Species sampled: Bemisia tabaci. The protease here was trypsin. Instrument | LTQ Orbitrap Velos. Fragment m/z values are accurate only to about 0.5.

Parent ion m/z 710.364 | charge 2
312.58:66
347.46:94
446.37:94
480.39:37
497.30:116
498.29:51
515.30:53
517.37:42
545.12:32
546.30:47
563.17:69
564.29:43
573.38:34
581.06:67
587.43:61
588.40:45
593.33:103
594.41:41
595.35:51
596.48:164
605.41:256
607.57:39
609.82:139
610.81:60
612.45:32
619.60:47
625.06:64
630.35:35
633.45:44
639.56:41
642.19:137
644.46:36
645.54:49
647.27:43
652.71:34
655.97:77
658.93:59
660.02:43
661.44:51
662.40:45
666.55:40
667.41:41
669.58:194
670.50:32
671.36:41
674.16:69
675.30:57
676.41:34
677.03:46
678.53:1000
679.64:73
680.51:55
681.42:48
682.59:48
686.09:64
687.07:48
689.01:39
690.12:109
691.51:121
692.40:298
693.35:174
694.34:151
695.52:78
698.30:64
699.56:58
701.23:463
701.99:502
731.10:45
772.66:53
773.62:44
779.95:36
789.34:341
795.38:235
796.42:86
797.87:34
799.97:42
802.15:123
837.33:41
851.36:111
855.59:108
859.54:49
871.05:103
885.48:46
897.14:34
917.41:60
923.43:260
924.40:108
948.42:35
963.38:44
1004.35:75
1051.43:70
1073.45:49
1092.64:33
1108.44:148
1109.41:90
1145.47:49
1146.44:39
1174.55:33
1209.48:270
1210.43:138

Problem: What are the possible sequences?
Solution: PITGQQTTM[Oxidation]VTAR
Confidence in the match: very high, 99%
Could also be: nothing close

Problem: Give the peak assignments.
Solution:
446.37: y4
497.30: b5
498.29: b5 isotope
593.33: y5
594.41: y5 isotope
596.48: y11-H2O^2+
605.41: y11^2+
694.34: y6
695.52: y6 isotope
701.23: precursor-H2O^2+
795.38: y7
796.42: y7 isotope
923.43: y8
924.40: y8 isotope
1051.43: y9
1073.45: b10
1108.44: y10
1109.41: y10 isotope
1174.55: b11
1209.48: y11
1210.43: y11 isotope

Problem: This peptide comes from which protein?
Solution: Polyadenylate-binding protein (BEMITA_LOCUS9316, A0A9P0F645), residues 482 to 494.